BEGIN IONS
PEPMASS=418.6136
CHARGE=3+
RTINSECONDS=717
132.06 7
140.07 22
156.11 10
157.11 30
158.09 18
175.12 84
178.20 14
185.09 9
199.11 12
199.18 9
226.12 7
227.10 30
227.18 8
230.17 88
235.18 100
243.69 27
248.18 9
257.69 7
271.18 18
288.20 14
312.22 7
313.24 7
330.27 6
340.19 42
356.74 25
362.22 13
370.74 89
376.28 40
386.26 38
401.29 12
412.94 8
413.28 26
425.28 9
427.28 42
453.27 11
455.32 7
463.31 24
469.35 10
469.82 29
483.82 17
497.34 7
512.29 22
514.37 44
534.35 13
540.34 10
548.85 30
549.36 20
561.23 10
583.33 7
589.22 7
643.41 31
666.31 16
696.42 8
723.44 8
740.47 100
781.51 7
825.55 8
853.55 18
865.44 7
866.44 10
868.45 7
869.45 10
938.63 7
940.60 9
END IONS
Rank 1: RK(tmt)PELILR, 50%; else RK(tmt)PEIILR, 50%
These differ only by I and L, which have the same mass.
Measured neutral mass: 1252.819 Da
Annotation, taking the likeliest candidate:
ion	m/z
y1-H2O	157.11
y1-NH3	158.09
y1	175.12
cleaved tag	230.17
b2 2+	257.69
y2-NH3	271.18
y2	288.20
internal-PEL	340.19
b4-NH3 2+	362.22
b4 2+	370.74
y3	401.29
precursor-NH3 3+	412.94
b5 2+	427.28
internal-PELI	453.27
b6 2+	483.82
b2-NH3	497.34
b2	514.37
y7 2+	549.36
y5	643.41
b4-NH3	723.44
b4	740.47
a5	825.55
b5	853.55

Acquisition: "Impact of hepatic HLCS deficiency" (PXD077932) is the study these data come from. The sample is from Mus musculus. Sample conditions: run type: fraction series; material: liver; genotype: Hlcs floxed; time: 24 h fasted; tmt mix: eGFP-injected control and iCre-injected Hlcs liver knockout; fraction: 1. The protease used was trypsin. For these measurements the instrument was Orbitrap Fusion Lumos and fragmentation was done by HCD.